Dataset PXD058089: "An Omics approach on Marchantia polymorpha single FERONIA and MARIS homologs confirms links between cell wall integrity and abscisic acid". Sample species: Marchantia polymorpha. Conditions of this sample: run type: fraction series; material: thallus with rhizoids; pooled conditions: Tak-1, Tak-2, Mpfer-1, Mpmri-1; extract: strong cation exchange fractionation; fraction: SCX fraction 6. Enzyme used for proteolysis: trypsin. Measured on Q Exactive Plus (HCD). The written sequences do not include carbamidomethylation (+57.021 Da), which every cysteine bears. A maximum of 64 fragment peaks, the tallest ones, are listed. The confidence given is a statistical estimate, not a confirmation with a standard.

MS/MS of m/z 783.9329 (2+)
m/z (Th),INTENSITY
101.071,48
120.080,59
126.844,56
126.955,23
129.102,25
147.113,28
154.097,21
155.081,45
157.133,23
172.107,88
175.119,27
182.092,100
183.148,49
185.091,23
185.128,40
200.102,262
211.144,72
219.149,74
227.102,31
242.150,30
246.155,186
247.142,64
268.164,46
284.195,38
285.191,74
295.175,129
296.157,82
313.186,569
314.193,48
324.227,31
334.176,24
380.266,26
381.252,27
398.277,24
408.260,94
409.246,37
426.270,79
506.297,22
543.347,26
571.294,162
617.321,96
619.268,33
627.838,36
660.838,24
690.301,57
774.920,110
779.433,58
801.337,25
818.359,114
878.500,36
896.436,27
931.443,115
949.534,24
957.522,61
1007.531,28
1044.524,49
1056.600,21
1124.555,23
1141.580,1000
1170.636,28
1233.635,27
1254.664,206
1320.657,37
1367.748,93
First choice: QAILPLIQAEEDAR, good, 90%
Modifications: none
Monoisotopic mass: 1565.8413 Da
Explained intensity: 78%
Backbone bonds with an ion: 10 of 13
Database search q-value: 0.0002
Residues whose order the peaks leave open: Q1-A2, E10-D12
Annotation:
175.119	y1+
246.155	y2+
619.268	y5+
690.301	y6+
818.359	y7+
931.443	y8+
1044.524	y9+
1141.580	y10+
571.294	y10++
1254.664	y11+
627.838	y11++
1367.748	y12+
200.102	b2+
313.186	b3+
426.270	b4+
801.337	y7-NH3+
1124.555	y10-NH3+
182.092	b2-H2O+
295.175	b3-H2O+
296.157	b3-NH3+
408.260	b4-H2O+
409.246	b4-NH3+
506.297	b5-NH3+
101.071	a1+
172.107	a2+
285.191	a3+
398.277	a4+
774.920	p-H2O++
157.133	internal AI-CO
183.148	internal LP-CO
185.128	internal AI
211.144	internal LP
242.150	internal IQ
324.227	internal ILP
Further peaks fit a co-eluting peptide: VFSPEEVSAM[Oxidation]ILTK/2 at m/z 783.91, with y1+ 147.113, b2+ 247.142, b3+ 334.176, y7+ 779.433, y8+ 878.500, y11+ 1233.635